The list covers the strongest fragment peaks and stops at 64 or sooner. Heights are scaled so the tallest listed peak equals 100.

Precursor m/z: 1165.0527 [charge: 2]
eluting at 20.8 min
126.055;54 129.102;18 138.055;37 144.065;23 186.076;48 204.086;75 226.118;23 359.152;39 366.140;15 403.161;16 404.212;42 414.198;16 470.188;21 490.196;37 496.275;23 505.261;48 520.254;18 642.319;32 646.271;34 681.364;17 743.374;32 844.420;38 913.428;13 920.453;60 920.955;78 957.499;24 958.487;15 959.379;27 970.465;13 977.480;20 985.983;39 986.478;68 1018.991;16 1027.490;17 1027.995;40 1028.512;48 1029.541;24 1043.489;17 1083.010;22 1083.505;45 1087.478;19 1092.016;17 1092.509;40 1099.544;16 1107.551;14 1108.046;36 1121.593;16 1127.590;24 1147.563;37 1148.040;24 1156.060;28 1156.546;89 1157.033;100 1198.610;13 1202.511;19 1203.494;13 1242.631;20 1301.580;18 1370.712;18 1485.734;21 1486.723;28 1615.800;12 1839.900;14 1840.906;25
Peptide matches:
1) DKDMPQEDKDVALTTHTKEQ	0.99
Monoisotopic mass: 2328.0904 Da
Cleavages seen: 17 of 19
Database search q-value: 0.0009
Protein: Acyl-CoA Delta(11) desaturase isoform X1 (LOC103514600, A0A1S4EHT5)
Residues: 349-368
Taxon: Diaphorina citri
Neutral mass: 2328.091 Da
Residues whose order the peaks leave open: P5-E7
What each peak is: b2-18 226.118 | b3 359.152 | y3 404.212 | int(PQED) 470.188 | b4 490.196 | y4 505.261 | y5 642.319 | y6 743.374 | y7 844.420 | y16^2 920.453 | y16^2 iso1 920.955 | y8 957.499 | b8 959.379 | y17-17^2 977.480 | y17^2 985.983 | y17^2 iso1 986.478 | b18-17^2 1018.991 | b18^2 1027.490 | b18^2 iso1 1027.995 | y18^2 1043.489 | b19-18^2 1083.010 | b19-17^2 1083.505 | b9 1087.478 | b19^2 1092.016 | b19^2 iso1 1092.509 | y19^2 1107.551 | y19^2 iso1 1108.046 | y10 1127.590 | p-18^2 1156.060 | p-17^2 1156.546 | b10 1202.511 | y11 1242.631 | b11 1301.580 | y12 1370.712 | y13 1485.734 | y16 1839.900 | y16 iso1 1840.906

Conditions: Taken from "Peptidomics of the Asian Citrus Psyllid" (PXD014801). Derived from Diaphorina citri. The study develops methods to extract endogenous peptides from the Asian citrus psyllid, the insect vector of the bacteria causing Huanglongbing, and describes its native peptidome with a focus on candidate neuropeptides. Phenol, chloroform/methanol and TCA/acetone extraction methods were compared. No protease step here; the peptides were measured undigested. The mass spectrometer was Orbitrap Fusion Lumos.